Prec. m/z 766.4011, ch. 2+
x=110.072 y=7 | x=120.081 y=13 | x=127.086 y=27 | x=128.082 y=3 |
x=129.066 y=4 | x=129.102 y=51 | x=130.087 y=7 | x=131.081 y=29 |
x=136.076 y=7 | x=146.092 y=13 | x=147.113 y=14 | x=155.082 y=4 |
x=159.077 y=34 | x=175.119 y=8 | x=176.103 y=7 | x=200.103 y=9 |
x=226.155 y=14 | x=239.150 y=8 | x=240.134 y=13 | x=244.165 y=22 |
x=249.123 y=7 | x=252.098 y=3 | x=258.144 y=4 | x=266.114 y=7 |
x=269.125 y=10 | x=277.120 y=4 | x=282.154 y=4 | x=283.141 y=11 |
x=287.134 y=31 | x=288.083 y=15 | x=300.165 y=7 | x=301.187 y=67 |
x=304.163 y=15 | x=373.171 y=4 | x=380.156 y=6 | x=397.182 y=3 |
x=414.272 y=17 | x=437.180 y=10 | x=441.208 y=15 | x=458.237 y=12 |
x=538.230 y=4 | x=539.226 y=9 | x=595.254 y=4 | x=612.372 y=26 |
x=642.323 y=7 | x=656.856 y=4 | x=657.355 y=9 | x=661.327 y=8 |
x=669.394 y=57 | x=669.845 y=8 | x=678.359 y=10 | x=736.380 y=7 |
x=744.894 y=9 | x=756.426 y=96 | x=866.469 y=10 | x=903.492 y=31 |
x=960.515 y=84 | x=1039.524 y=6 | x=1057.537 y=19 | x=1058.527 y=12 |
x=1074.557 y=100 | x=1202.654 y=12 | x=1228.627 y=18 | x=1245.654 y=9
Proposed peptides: {"SAQK[Carbamyl]NGFSGPTLGPK": "very likely, 90%"}
Formula: C66H106N20O22; Calculated monoisotopic mass: 1530.7791 Da; Source protein: Transgelin (DPMN_103316, A0A9D4H5V8); Taxon: Dreissena polymorpha; Neutral mass: 1530.788 Da
Labelled peaks: 1074.557 (y11+), 756.426 (y8+), 960.515 (y10+), 301.187 (y3+), 669.394 (y7+), 129.102 (y1-H2O+), 159.077 (b2+), 903.492 (y9+), 287.134 (b3+), 131.081 (a2+), 127.086 (GP-CO internal), 612.372 (y6+), 244.165 (y2+), 1057.537 (y11-NH3+), 1228.627 (y12-NH3+), 414.272 (y4+), 441.208 (b4-NH3+), 226.155 (y2-H2O+), 147.113 (y1+), 120.081 (imm F), 458.237 (b4+), 269.125 (b3-H2O+), 678.359 (y13-H2O++), 1245.654 (y12+), 200.103 (AQ internal), 130.087 (y1-NH3+), 300.165 (QK[Carbamyl] internal), 155.082 (GP internal)

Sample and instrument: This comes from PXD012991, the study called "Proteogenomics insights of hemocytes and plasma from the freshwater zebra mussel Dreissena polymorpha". The sample analysed here came from Dreissena polymorpha. Peptides were generated by digestion with trypsin. Note that the instrument was Q Exactive.